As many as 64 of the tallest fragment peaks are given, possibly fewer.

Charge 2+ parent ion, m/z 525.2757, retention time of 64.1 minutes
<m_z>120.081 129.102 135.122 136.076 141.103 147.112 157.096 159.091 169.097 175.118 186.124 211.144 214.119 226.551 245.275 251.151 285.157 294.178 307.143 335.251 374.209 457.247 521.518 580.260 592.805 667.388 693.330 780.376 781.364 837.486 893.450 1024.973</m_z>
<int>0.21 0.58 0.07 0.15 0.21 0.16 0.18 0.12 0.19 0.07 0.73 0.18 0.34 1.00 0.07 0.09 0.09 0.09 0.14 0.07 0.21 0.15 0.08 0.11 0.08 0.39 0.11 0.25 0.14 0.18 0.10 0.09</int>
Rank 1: GVLSLSWC(+57.02)K 0.99
Calculated monoisotopic mass: 1048.5376 Da
Cleavages seen: 6 of 8
Neutral mass: 1048.537 Da
Residues whose order the peaks leave open: G1-V2, S6-W7
Peak assignments: 129.102 (a2) | 780.376 (y6) | 157.096 (b2) | 147.112 (y1) | 307.143 (y2) | 159.091 (W immonium) | 580.260 (y4) | 693.330 (y5) | 893.450 (y7)

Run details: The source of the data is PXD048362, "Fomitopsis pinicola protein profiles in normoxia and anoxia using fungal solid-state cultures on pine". In terms of species, the sample is from Fomitopsis pinicola. Digestion enzyme: trypsin. The measurements were made on Orbitrap Exploris 480.